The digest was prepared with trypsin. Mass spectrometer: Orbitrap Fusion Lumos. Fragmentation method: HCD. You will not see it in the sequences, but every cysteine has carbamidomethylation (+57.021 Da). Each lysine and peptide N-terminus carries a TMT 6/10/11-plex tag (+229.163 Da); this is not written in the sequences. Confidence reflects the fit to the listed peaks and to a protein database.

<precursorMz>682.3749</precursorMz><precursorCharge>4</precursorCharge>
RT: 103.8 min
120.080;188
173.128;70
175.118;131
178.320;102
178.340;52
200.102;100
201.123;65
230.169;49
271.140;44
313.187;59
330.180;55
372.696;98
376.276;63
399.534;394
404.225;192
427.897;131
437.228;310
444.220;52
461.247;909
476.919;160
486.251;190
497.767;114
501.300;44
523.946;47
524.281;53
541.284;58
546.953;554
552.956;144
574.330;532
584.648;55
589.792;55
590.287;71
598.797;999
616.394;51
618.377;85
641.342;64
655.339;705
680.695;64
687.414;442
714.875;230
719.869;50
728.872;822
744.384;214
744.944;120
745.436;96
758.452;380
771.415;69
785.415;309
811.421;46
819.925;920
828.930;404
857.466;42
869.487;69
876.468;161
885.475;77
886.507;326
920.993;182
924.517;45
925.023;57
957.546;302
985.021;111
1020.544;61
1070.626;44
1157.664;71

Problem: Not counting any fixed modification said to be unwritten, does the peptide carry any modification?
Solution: The answer is no.

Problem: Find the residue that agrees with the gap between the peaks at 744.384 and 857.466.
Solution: Subtraction gives 113.082, which matches the residue mass of leucine or isoleucine (L/I) (113.084).

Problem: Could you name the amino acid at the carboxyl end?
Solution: Arginine (R).

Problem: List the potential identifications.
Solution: RDGADIHSDLFISIAQALLGGTAR
Estimated confidence: 99%

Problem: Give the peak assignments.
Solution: immonium F 120.080, int. IS-28 173.128, y1 175.118, int. AQ 200.102, int. IS 201.123, intact tag 230.169, int. AQA 271.140, int. IAQ 313.187, y3-17 330.180, b5^2+ 372.696, b9^3+ 399.534, y4 404.225, b10^3+ 437.228, y5-17 444.220, y5 461.247, b11^3+ 486.251, b7^2+ 497.767, b2 501.300, b12^3+ 523.946, b12^3+ iso1 524.281, b8^2+ 541.284, b13^3+ 552.956, y6 574.330, b9-18^2+ 589.792, b9-17^2+ 590.287, b9^2+ 598.797, b10^2+ 655.339, b17^3+ 680.695, y7 687.414, b11-18^2+ 719.869, b11^2+ 728.872, b5 744.384, y8 758.452, b12^2+ 785.415, b13-18^2+ 819.925, b13^2+ 828.930, b6 857.466, y9-17 869.487, b14-18^2+ 876.468, b14^2+ 885.475, y9 886.507, b15^2+ 920.993, y10 957.546, b16^2+ 985.021, b17^2+ 1020.544, y11 1070.626, y12 1157.664

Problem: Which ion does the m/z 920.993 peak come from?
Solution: What appears at m/z 920.993 is b15^2+, namely the first 15 residues (RDGADIHSDLFISIA), charge 2+.

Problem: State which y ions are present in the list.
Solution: y1, y4, y5, y6, y7, y8, y9, y10, y11 and y12.